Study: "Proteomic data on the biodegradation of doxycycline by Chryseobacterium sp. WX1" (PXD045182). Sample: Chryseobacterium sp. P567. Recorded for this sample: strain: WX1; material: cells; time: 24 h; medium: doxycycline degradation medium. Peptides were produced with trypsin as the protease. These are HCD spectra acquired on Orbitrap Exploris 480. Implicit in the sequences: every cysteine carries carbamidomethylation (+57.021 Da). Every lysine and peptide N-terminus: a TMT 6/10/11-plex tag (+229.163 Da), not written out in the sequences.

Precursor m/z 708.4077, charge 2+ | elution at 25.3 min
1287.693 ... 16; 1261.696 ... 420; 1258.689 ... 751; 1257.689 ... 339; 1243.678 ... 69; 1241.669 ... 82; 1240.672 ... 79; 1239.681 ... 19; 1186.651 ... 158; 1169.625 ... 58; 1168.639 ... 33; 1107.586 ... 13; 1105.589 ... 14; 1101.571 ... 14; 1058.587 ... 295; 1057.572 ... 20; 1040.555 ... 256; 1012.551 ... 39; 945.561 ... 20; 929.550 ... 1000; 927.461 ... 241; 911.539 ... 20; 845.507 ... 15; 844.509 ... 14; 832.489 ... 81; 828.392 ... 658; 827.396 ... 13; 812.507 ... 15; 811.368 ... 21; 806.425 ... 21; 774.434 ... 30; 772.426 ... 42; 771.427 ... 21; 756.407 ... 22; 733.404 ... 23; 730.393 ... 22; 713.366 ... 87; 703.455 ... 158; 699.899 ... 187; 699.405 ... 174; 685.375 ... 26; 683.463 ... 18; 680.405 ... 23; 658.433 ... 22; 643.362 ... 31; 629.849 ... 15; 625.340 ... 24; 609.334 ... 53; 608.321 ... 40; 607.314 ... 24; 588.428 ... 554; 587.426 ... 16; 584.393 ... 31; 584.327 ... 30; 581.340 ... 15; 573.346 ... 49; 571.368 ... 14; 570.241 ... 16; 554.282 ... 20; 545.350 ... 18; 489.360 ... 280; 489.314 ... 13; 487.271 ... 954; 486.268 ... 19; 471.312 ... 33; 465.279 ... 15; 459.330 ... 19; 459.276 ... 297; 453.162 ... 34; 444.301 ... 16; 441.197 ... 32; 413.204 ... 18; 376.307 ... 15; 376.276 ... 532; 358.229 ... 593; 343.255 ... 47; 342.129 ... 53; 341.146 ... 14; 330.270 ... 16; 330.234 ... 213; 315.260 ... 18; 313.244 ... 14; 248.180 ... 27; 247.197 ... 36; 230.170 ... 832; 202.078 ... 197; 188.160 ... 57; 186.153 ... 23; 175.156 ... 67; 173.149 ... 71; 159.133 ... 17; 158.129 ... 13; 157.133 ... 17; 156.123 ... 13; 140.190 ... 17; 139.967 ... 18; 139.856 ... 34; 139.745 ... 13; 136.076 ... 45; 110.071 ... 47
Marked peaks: 230.170 [whole tag] | 330.234 [a(1)] | 342.129 [int(PED)] | 358.229 [b(1)] | 376.276 [y(1)] | 441.197 [int(PEDV)] | 459.276 [a(2)] | 465.279 [y(6)²⁺] | 487.271 [b(2)] | 489.360 [y(2)] | 554.282 [int(PEDVL)] | 584.327 [b(3)] | 588.428 [y(3)] | 685.375 [a(4)] | 699.405 [parent-H2O²⁺] | 699.899 [parent-NH3²⁺] | 703.455 [y(4)] | 713.366 [b(4)] | 811.368 [b(5)-NH3] | 828.392 [b(5)] | 911.539 [y(6)-H2O] | 927.461 [b(6)] | 929.550 [y(6)] | 1012.551 [a(7)] | 1040.555 [b(7)] | 1058.587 [y(7)]
Candidate sequences:
1) QEPEDVLK [99%]
Molecular formula: C57[13C]8H108N12[15N]2O20